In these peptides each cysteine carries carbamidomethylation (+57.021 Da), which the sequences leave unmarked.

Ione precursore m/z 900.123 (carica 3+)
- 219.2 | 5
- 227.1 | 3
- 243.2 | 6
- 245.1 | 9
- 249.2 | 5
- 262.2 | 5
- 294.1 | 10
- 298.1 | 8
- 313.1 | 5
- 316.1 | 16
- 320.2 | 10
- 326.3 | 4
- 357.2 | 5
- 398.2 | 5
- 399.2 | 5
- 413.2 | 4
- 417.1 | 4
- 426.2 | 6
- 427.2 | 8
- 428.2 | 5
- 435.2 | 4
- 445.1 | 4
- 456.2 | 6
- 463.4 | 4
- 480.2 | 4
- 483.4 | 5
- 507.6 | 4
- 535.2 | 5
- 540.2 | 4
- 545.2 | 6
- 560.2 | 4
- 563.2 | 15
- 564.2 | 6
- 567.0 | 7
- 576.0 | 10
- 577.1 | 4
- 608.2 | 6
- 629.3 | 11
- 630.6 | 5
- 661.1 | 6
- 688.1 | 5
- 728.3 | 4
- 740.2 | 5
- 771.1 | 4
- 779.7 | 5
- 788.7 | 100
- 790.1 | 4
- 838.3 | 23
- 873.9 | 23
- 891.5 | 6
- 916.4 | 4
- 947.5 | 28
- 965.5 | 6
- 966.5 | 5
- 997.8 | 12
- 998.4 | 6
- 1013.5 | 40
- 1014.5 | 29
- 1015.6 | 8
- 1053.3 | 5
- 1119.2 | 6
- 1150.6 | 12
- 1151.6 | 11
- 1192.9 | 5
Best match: EDAFNQTFAVPSAGIHPGMVPLLMR
Match confidence: firm, 99%
Competing matches: n/a
Modified residues: none
Formula: C121H188N32O34S2
Matched intensity: 54%
Backbone bonds with an ion: 11 of 24
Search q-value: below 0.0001
From protein: 2,3-diketo-5-methylthiopentyl-1-phosphate enolase (mtnW, O31666)
Taxon: Bacillus subtilis
Observed mass: 2697.347 Da
Fragment annotation: 788.7 y15^2, 1013.5 y9, 1014.5 y9+i, 838.3 y16^2, 873.9 y17^2, 316.1 b3, 997.8 y19^2, 1150.6 y10, 1151.6 y10+i, 629.3 y5, 576.0 y10^2, 245.1 b2, 298.1 b3-H2O, 661.1 y12^2, 916.4 y8, 445.1 b4-H2O, 560.2 b5-NH3, 227.1 b2-H2O

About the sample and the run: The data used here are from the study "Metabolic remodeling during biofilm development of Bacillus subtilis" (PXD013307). The sample was obtained from Bacillus subtilis subsp. subtilis NCIB 3610 = ATCC 6051 = DSM 10. Sample conditions: strain: NCIB 3610; material: pellicle biofilm cells; time: 28 h. The proteins had been digested by trypsin. Fragmentation technique: HCD. Expect fragment mass errors of up to 0.5 m/z.